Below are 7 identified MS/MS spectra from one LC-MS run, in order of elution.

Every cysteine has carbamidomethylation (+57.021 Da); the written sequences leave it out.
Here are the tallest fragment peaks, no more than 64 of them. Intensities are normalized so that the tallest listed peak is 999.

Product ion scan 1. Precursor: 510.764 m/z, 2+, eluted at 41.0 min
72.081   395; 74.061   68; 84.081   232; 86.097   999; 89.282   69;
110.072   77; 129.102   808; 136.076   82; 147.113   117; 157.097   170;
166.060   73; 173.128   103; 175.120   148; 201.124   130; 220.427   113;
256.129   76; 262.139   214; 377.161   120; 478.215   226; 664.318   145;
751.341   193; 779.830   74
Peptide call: GVISSVTDDK (near certain, 99%)
Fragment assignments:
147.11,y1
262.14,y2
377.16,y3
478.22,y4
664.32,y6
751.34,y7
157.10,b2
129.10,a2
173.13,IS-CO internal
201.12,IS internal
72.08,imm. V
74.06,imm. T
84.08,imm. K-NH3
86.10,imm. L/I

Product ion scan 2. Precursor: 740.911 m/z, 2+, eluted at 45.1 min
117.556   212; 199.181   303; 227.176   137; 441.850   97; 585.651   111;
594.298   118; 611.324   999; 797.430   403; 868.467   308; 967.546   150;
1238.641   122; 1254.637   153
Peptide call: IIEGTVASVPPQGGR (very likely, 90%)
Fragment assignments:
611.32,y6
797.43,y8
868.47,y9
1254.64,y13
227.18,b2
967.55,b10
594.30,y6-NH3
199.18,a2

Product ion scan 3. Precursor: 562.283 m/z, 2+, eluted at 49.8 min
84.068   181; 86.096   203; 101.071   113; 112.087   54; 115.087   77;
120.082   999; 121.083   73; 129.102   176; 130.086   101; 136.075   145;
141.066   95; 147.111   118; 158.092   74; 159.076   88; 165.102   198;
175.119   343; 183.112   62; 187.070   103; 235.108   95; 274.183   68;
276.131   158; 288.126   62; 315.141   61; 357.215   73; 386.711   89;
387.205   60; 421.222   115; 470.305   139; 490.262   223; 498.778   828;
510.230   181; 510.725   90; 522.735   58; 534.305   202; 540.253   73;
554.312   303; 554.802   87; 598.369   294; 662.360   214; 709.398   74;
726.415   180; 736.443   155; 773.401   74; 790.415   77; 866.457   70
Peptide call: ADFQQIM[Oxidation]VR (near certain, 99%)
Fragment assignments:
175.12,y1
274.18,y2
421.22,y3
534.31,y4
662.36,y5
790.42,y6
187.07,b2
158.09,y1-NH3
470.31,y4-CH4SO
773.40,y6-NH3
387.21,y6-NH3++
159.08,a2
86.10,imm. L/I
101.07,imm. Q
112.09,imm. R-NH3
120.08,imm. F
121.08,imm. F isotope

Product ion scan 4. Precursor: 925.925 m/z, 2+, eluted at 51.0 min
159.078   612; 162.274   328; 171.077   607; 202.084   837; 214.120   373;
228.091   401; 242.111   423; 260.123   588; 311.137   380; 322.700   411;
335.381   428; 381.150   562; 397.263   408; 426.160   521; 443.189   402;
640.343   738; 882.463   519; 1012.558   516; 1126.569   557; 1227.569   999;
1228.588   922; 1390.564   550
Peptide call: TGTSNYTDEEIENHIK (very likely, 90%)
Fragment assignments:
397.26,y3
640.34,y5
882.46,y7
1227.57,y10
159.08,b2
260.12,b3
242.11,b3-H2O
443.19,b5-H2O
381.15,ENH internal

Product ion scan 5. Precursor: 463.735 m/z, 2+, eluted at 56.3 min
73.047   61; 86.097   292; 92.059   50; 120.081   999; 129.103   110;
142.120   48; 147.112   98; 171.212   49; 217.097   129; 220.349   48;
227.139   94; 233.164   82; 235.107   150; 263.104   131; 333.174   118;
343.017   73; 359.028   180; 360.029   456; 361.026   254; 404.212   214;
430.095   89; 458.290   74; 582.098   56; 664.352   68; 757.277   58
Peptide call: FDFIAGEK (very likely, 95%)
Fragment assignments:
147.11,y1
333.17,y3
404.21,y4
263.10,b2
129.10,y1-H2O
235.11,a2
86.10,imm. L/I
120.08,imm. F

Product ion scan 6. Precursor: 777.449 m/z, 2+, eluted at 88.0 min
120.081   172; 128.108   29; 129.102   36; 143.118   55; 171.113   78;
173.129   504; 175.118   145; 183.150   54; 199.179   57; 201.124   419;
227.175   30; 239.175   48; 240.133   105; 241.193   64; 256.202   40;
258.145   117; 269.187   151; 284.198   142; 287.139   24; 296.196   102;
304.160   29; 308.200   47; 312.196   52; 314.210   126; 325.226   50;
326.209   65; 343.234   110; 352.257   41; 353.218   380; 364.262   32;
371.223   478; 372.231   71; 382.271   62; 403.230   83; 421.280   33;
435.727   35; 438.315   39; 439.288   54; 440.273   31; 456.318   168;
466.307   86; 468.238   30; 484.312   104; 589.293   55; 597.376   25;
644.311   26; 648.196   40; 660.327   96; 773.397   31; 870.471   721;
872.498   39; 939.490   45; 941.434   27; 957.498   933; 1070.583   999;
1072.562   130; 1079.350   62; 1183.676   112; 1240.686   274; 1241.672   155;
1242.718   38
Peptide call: SLLGIISPIAGEVER (near certain, 99%)
Fragment assignments:
175.12,y1
304.16,y2
403.23,y3
589.29,y5
660.33,y6
870.47,y8
957.50,y9
1070.58,y10
1183.68,y11
1240.69,y12
201.12,b2
314.21,b3
371.22,b4
484.31,b5
287.14,y2-NH3
939.49,y9-H2O
296.20,b3-H2O
353.22,b4-H2O
466.31,b5-H2O
173.13,a2
343.23,a4
456.32,a5
143.12,LG-CO internal
171.11,LG internal
199.18,LL-CO internal
227.18,LL internal
284.20,LLG internal

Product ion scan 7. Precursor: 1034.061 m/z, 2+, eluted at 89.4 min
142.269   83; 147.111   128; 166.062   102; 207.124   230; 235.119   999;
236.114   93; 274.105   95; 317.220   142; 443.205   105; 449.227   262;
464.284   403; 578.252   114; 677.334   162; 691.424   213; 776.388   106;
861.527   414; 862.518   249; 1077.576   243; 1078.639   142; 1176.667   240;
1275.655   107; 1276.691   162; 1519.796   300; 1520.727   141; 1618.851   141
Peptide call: LTPHVDEVVTDGLGGIFGIK (very likely, 90%)
Fragment assignments:
147.11,y1
317.22,y3
464.28,y4
691.42,y7
861.53,y9
1077.58,y11
1176.67,y12
1519.80,y15
1618.85,y16
207.12,PH-CO internal
235.12,PH internal
274.11,TDG internal
578.25,PHVDE internal

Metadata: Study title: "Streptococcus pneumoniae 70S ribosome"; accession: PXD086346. Sample: Streptococcus pneumoniae TIGR4. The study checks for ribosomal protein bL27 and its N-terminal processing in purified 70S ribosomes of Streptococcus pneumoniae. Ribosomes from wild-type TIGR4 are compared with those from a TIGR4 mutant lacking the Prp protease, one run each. Sample details: strain: TIGR4; material: purified 70S ribosome; extract: in-gel trypsin digest, three gel slices. The enzyme used for digestion was trypsin. Instrument | Q Exactive HF.